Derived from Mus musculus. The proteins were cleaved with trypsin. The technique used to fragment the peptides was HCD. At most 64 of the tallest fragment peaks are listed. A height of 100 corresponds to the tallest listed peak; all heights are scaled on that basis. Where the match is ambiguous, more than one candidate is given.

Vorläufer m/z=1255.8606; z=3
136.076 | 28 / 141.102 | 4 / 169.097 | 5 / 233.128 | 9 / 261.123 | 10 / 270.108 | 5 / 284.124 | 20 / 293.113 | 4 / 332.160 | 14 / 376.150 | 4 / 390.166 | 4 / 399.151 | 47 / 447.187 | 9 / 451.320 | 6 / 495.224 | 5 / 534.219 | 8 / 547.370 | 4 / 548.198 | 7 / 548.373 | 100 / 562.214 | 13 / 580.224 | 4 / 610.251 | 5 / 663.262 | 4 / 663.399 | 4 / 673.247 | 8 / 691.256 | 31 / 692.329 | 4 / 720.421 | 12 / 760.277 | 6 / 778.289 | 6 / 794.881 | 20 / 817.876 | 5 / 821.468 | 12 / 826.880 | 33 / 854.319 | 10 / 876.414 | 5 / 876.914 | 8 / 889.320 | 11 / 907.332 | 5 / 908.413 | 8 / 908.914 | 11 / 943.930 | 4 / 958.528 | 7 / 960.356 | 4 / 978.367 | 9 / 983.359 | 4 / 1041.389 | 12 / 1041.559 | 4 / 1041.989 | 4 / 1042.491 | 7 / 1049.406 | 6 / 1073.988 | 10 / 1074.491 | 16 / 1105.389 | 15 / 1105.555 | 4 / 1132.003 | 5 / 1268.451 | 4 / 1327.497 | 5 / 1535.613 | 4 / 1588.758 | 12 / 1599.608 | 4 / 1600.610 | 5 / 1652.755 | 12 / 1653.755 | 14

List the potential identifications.
[+42.0106]-SYPADDYESEAAYDPYAYPGDYDM[+15.9949]HTGDPK[+304.2071] 0.99

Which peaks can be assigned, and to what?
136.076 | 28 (immonium Y) / 141.102 | 4 (int. PA-CO) / 169.097 | 5 (int. PA) / 233.128 | 9 (int. YP-CO) / 261.123 | 10 (int. YP) / 270.108 | 5 (int. PGD) / 284.124 | 20 (int. PAD) / 293.113 | 4 (b2) / 332.160 | 14 (int. YPA) / 376.150 | 4 (int. YDP) / 390.166 | 4 (b3) / 399.151 | 47 (int. PADD) / 447.187 | 9 (int. YPAD) / 451.320 | 6 (y1) / 495.224 | 5 (int. PYAY) / 534.219 | 8 (n/a) / 547.370 | 4 (n/a) / 548.198 | 7 (int. PGDYD) / 548.373 | 100 (y2) / 562.214 | 13 (int. PADDY) / 580.224 | 4 (n/a) / 610.251 | 5 (n/a) / 663.262 | 4 (a6) / 663.399 | 4 (y3) / 673.247 | 8 (b6-H2O) / 691.256 | 31 (b6) / 692.329 | 4 (y9++) / 720.421 | 12 (y4) / 760.277 | 6 (n/a) / 778.289 | 6 (n/a) / 794.881 | 20 (y12-CH4SO++) / 817.876 | 5 (y12-H2O++) / 821.468 | 12 (y5) / 826.880 | 33 (y12++) / 854.319 | 10 (b7) / 876.414 | 5 (y13-CH4SO++) / 876.914 | 8 (y13-CH4SO++ iso1) / 889.320 | 11 (n/a) / 907.332 | 5 (n/a) / 908.413 | 8 (y13++) / 908.914 | 11 (y13++ iso1) / 943.930 | 4 (y14++) / 958.528 | 7 (y6) / 960.356 | 4 (n/a) / 978.367 | 9 (n/a) / 983.359 | 4 (b8) / 1041.389 | 12 (n/a) / 1041.559 | 4 (y7-CH4SO) / 1041.989 | 4 (y16-CH4SO++) / 1042.491 | 7 (y16-CH4SO++ iso1) / 1049.406 | 6 (n/a) / 1073.988 | 10 (y16++) / 1074.491 | 16 (y16++ iso1) / 1105.389 | 15 (n/a) / 1105.555 | 4 (y7) / 1132.003 | 5 (n/a) / 1268.451 | 4 (n/a) / 1327.497 | 5 (n/a) / 1535.613 | 4 (n/a) / 1588.758 | 12 (y12-CH4SO) / 1599.608 | 4 (n/a) / 1600.610 | 5 (b28-H2O++) / 1652.755 | 12 (y12) / 1653.755 | 14 (y12 iso1)

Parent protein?
Eukaryotic translation initiation factor 3 subunit L (Eif3l, Q8QZY1), residues 2 to 31.

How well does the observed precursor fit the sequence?
The m/z calculates to 1255.8601, so the error is +0.4 ppm.

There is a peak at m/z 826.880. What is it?
Peak at m/z 826.880, assigned y12++: the last 12 residues (PGDYDMHTGDPK), charge 2+.

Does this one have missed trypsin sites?
No, none.